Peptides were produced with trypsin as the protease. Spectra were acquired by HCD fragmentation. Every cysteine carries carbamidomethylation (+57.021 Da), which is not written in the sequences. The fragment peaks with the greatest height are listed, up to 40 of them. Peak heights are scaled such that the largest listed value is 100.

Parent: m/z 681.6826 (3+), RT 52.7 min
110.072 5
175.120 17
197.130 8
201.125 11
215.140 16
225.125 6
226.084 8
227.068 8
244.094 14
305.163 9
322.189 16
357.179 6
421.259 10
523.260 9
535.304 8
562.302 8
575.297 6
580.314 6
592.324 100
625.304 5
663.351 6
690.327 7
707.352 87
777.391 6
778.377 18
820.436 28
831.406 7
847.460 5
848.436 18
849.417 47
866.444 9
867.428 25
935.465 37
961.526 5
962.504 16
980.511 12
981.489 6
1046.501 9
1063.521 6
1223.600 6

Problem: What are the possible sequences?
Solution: ELSLHTN[Deamidated]ALQDLDGNVFR
Estimated confidence: 0.98
Runners-up: none

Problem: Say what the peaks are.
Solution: 110.072 is immonium H, 175.120 is y1+, 201.125 is internal LS, 215.140 is a2+, 225.125 is b2-H2O+, 244.094 is internal QD, 305.163 is y2-NH3+, 322.189 is y2+, 357.179 is internal LQD, 421.259 is y3+, 523.260 is y9-H2O++, 535.304 is y4+, 562.302 is b5-H2O+, 575.297 is y5-NH3+, 580.314 is b5+, 592.324 is y5+, 663.351 is b6-H2O+, 690.327 is y6-NH3+, 707.352 is y6+, 778.377 is b7-H2O+, 820.436 is y7+, 848.436 is y15-H2O++, 849.417 is b8-H2O+, 867.428 is b8+, 935.465 is y8+, 962.504 is b9-H2O+, 980.511 is b9+, 1046.501 is y9-NH3+, 1063.521 is y9+, 1223.600 is b11+

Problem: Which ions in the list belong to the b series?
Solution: b5, b8, b9 and b11.

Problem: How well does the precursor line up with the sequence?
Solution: A theoretical m/z of 681.6762 puts the error at +9.3 ppm.